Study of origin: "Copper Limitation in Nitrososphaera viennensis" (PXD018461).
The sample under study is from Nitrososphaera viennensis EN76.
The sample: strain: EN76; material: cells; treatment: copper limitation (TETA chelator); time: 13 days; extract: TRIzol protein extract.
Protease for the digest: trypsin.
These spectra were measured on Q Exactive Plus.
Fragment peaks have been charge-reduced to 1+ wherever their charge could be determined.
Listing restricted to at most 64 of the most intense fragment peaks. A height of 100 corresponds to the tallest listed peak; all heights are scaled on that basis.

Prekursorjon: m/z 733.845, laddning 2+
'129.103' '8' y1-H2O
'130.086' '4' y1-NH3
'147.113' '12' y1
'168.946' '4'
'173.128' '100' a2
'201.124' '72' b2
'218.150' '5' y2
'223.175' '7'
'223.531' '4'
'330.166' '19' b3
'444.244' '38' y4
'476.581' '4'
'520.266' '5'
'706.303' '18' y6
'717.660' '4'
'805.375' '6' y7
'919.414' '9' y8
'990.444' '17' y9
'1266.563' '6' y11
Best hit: TVEFANVM[Oxidation]DPEAK, 99%
Modified residues: oxidation on M8
Bonds covered: 9 of 12
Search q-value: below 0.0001
Taxon: Nitrososphaera viennensis
Neutral mass: 1465.675 Da